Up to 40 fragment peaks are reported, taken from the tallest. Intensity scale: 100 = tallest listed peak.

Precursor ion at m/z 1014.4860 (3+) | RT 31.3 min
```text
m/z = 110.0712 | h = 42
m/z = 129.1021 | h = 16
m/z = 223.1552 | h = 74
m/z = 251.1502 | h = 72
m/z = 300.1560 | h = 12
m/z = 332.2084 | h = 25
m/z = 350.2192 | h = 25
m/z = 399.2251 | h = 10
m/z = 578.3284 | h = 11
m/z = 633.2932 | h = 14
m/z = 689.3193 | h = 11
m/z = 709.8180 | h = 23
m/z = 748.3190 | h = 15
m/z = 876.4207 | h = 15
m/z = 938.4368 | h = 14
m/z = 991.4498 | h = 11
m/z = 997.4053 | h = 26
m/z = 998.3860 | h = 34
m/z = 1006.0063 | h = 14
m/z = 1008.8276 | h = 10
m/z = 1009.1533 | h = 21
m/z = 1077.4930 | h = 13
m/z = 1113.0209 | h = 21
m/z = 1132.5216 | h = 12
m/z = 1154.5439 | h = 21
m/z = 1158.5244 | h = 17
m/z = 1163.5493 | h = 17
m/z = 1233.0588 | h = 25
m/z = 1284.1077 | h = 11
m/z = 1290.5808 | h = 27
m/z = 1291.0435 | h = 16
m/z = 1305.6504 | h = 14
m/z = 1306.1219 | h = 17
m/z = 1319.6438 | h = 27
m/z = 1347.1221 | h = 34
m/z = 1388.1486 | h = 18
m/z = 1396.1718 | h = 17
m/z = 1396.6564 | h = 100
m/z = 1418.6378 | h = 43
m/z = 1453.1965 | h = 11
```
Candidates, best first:
- HIVIDSNFNIQEFDNELHKDNNETR [90%]
Error: +2.9 ppm | Share of listed intensity explained: 32% | Bond coverage: 6 of 24 | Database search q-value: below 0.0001 | Protein match: Uncharacterized protein (Amuc_0326, B2UMW0) | Protein positions: 90-114 | Protein's organism: Akkermansia muciniphila | Observed mass: 3040.436 Da | Residues whose order the peaks leave open: H1-I2, I4-D5, S6-H18, N21-R25
Peaks accounted for: 110.0712 -> imm H, 223.1552 -> a2, 251.1502 -> b2, 332.2084 -> b3-H2O, 350.2192 -> b3, 578.3284 -> b5, 633.2932 -> y5, 748.3190 -> y6, 876.4207 -> y7, 1396.1718 -> y23^2+

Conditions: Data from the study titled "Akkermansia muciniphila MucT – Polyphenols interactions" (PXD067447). The analysed material came from Akkermansia muciniphila ATCC BAA-835. Recorded for this sample: strain: MucT (ATCC BAA-835); material: cells; medium: basal medium; treatment: vehicle control; time: 21 h. Protease for the digest: trypsin. Precursors were fragmented using HCD; instrument: Orbitrap Exploris 480.